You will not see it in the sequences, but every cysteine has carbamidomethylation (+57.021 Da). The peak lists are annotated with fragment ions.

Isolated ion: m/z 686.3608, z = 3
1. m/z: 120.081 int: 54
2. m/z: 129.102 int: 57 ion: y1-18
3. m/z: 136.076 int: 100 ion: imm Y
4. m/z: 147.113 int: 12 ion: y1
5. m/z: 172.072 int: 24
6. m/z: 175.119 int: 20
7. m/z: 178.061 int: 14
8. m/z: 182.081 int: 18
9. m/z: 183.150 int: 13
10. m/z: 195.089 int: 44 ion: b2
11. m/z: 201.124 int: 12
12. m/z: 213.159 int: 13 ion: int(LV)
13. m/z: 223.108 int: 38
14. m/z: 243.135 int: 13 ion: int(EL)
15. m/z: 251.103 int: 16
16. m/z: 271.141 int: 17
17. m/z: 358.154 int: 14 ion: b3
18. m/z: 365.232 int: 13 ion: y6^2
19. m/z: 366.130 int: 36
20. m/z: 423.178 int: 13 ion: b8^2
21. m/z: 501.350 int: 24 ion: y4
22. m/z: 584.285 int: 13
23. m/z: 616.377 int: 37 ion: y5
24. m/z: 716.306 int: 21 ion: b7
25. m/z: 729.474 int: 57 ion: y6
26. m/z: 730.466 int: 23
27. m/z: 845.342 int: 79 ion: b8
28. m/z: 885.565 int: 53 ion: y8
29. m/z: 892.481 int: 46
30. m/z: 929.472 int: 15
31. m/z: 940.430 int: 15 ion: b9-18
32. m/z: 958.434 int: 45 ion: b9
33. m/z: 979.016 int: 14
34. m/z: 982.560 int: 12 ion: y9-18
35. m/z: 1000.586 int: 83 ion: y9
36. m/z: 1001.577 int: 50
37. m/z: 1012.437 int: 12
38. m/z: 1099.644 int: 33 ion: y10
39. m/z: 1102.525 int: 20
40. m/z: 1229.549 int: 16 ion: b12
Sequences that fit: {"GHYTEGAELVDGVLDVVRK": "99%"}
Modified residues: none
Error: +0.8 ppm
Share of listed intensity explained: 63%
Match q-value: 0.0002
Order not shown by the fragments: G1-H2, T4-A7, V16-R18

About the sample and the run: The proteins underwent trypsin digestion. Spectrometer: Q Exactive HF.